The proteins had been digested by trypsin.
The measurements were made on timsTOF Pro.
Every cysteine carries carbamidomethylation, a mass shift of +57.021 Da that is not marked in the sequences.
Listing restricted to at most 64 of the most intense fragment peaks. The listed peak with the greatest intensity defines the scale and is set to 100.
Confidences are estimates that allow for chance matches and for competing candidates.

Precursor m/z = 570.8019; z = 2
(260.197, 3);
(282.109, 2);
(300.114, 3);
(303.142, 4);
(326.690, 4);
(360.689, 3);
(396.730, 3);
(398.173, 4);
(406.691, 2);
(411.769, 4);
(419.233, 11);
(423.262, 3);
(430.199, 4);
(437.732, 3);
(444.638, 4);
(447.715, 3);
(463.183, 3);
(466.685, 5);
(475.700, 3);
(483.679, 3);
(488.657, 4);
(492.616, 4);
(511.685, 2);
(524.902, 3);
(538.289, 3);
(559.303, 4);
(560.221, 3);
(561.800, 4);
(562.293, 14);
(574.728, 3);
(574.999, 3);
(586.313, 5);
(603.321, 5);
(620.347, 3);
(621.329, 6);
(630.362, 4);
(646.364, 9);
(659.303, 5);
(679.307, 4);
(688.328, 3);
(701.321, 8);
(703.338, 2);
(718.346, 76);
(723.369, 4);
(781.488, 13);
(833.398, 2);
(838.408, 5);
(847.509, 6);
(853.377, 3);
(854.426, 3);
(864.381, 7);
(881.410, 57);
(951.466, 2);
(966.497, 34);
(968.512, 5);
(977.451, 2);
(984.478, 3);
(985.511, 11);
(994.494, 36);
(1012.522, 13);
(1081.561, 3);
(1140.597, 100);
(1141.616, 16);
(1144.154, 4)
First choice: ALYASPDYLK - more likely than not
Measured neutral mass: 1139.589 Da
Matched peaks: 260.197 = y2; 419.233 = b4; 423.262 = y3; 463.183 = internal SPDY; 538.289 = y4; 561.800 = parent-H2O 2+; 562.293 = parent-NH3 2+; 603.321 = b6; 718.346 = b7; 881.410 = b8; 966.497 = a9; 994.494 = b9; 1140.597 = parent